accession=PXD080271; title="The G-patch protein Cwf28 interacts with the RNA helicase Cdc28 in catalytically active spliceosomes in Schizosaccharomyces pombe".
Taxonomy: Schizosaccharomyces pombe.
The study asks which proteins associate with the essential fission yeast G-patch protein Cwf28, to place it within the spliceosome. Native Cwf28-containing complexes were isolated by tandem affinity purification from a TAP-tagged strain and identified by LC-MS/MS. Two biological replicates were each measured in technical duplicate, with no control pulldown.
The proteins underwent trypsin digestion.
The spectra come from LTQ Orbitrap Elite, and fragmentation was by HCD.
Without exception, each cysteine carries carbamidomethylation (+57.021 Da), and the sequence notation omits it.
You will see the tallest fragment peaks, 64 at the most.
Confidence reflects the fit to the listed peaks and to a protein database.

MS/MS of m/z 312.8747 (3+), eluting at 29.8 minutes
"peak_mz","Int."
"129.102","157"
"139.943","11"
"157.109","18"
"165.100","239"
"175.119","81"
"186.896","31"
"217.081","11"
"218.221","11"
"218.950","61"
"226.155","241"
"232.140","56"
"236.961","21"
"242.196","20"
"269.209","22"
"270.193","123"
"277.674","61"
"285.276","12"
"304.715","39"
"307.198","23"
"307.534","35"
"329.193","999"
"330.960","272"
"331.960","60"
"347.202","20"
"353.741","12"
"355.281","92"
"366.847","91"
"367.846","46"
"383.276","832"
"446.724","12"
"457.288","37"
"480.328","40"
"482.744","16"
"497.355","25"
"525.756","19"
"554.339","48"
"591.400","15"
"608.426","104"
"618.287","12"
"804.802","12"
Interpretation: RILPKPGR [firm]
Modified residues: none; Error: -0.6 ppm; Share of listed intensity explained: 76%; Cleavages seen: 6 of 7; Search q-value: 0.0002; Source protein: Small ribosomal subunit protein eS7 (rps7, Q10101); Protein positions: 99-106; Species: Schizosaccharomyces pombe
Marked peaks: y1 +R at 175.119, y2 +G at 232.140, y3 +P at 329.193, y3^2+ at 165.100, y4 +K at 457.288, y5 +P at 554.339, y5^2+ at 277.674, b2 +RI at 270.193, b3 +L at 383.276, b4 +P at 480.328, b5 +K at 608.426, b5^2+ at 304.715, y1-H2O at 157.109, b5-NH3 at 591.400, a2 at 242.196, a3 at 355.281, p-NH3^3+ at 307.198, internal PK at 226.155